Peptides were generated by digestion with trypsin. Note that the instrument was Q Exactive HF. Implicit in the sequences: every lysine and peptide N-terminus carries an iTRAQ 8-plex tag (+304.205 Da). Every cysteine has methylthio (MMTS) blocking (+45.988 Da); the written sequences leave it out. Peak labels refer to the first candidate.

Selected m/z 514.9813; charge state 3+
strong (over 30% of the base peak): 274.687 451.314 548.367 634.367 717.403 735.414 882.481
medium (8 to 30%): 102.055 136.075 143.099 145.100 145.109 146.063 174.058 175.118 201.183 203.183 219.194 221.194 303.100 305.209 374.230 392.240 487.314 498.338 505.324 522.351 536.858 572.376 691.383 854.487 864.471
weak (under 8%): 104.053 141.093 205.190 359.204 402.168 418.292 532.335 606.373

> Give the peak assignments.
E immonium	102.055
y2 2+	274.687
tag ion	305.209
b1	392.240
y1	451.314
b2-H2O	487.314
b2	505.324
y2	548.367
a3	606.373
b3	634.367
b4-H2O	717.403
b4	735.414
a5	854.487
b5-H2O	864.471
b5	882.481

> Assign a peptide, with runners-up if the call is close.
SLETFIPK (confident)

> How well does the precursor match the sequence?
The m/z calculates to 514.9832, so the error is -3.7 ppm.